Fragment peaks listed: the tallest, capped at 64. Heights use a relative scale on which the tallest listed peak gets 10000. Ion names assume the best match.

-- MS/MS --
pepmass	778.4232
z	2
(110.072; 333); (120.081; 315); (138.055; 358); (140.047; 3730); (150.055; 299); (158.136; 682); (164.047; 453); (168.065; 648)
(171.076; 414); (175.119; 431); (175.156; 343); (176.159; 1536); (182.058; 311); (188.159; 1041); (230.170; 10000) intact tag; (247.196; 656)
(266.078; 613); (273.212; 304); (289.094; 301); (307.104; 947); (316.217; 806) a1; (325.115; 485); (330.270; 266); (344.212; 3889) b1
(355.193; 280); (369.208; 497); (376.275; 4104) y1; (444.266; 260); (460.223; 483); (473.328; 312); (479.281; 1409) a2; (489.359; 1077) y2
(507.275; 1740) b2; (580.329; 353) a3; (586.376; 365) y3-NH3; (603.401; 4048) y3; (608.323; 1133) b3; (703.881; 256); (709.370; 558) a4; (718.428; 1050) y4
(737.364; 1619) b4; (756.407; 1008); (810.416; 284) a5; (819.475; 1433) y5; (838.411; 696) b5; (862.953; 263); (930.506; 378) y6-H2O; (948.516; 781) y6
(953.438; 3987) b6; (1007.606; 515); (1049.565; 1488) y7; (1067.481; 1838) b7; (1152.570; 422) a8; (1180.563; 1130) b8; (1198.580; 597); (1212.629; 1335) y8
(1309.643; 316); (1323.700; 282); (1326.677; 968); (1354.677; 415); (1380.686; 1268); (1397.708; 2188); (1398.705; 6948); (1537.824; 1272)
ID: [+229.1629]-NYTETDNLK[+229.1629] - very strong, 99%
Chemical formula: C62[13C]8H112N14[15N]2O23
Matched intensity: 58%
Cleavages seen: 8 of 8
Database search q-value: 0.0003
From protein: Enoyl reductase (ER) domain-containing protein (NEMVEDRAFT_v1g128248, A7SQZ0)
Protein positions: 8-16
Neutral mass: 1554.832 Da
Stretches of unproven order: none

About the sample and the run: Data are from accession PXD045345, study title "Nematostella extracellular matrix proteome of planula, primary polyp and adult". The specimen is from Nematostella vectensis. Proteins were digested with trypsin. Instrument: Q Exactive.